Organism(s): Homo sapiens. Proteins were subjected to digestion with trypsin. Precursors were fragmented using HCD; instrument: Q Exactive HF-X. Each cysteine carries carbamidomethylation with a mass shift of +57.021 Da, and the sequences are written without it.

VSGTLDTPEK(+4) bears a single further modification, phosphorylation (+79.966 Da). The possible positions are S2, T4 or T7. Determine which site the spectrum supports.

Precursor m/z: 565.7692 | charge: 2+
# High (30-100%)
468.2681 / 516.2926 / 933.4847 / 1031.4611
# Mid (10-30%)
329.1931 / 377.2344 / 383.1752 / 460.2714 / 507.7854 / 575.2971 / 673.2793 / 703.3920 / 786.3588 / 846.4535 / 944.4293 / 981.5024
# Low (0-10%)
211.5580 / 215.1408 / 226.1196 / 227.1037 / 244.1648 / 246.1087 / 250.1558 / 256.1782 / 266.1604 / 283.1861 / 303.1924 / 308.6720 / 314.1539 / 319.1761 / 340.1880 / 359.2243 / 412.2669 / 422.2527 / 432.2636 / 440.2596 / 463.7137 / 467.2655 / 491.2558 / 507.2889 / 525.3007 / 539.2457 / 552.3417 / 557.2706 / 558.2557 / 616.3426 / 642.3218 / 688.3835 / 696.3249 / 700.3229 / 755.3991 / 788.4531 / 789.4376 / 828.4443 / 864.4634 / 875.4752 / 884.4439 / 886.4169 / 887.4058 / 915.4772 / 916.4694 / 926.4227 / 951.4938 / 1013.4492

The observation of y5 at 673.2793 and y6 at 786.3588 is consistent with T7 and inconsistent with T4. The assignment to T7 agrees with y5 at 673.2793, y6 at 786.3588 and y8 at 944.4293, while the assignment to S2 does not. The modification resides on T7; written in full, VSGTLDT(ph)PEK(+4).

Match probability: 99%
Peak annotations: 377.2344 = y3 | 673.2793 = y5 | 786.3588 = y6 | 887.4058 = y7 | 944.4293 = y8 | 1031.4611 = y9 | 359.2243 = y3-H2O | 460.2714 = y4-H3PO4 | 575.2971 = y5-H3PO4 | 688.3835 = y6-H3PO4 | 789.4376 = y7-H3PO4 | 846.4535 = y8-H3PO4 | 926.4227 = y8-H2O | 463.7137 = y8-H2O^2 | 933.4847 = y9-H3PO4 | 1013.4492 = y9-H2O | 226.1196 = b3-H2O | 215.1408 = int TL | 227.1037 = int PE | 246.1087 = int SGT